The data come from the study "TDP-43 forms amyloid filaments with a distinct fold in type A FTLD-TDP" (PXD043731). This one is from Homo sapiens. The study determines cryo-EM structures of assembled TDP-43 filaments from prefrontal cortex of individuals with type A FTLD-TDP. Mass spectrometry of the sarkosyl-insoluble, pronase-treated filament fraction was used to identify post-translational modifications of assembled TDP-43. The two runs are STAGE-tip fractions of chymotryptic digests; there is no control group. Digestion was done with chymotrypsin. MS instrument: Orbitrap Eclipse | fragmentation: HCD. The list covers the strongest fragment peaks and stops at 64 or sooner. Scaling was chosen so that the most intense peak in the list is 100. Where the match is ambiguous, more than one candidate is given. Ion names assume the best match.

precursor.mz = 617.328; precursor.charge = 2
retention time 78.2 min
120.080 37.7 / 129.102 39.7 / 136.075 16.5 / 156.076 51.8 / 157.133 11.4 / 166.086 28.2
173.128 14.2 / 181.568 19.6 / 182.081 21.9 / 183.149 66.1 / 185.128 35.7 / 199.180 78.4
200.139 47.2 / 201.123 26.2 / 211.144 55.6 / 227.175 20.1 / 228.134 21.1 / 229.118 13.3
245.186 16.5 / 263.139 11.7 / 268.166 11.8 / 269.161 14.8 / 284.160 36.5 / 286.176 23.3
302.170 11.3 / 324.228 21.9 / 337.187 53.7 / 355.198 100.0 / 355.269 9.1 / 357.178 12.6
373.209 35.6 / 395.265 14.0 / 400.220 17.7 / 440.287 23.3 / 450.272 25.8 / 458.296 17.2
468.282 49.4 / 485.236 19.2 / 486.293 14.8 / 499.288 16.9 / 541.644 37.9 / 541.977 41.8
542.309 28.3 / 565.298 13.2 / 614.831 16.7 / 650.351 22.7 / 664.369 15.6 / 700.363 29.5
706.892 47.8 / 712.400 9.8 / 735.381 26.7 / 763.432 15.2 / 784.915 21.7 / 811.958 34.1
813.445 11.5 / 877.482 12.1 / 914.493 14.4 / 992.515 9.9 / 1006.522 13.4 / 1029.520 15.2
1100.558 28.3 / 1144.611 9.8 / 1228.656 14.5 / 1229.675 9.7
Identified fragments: immonium F at 120.080, y1 at 166.086, a2 at 200.139, b2 at 228.134, b3 at 357.178, y5 at 565.298, y6 at 664.369, y7 at 763.432, y8 at 877.482, y9 at 1006.522
Peptide call: NLENVVGDKVF
P(correct): 98%
Alternative assignments: none in contention
Molecular formula: C55H88N14O18
Calculated mass: 1232.6401 Da
Organism: Homo sapiens
Residues whose order the peaks leave open: N1-L2, G7-V10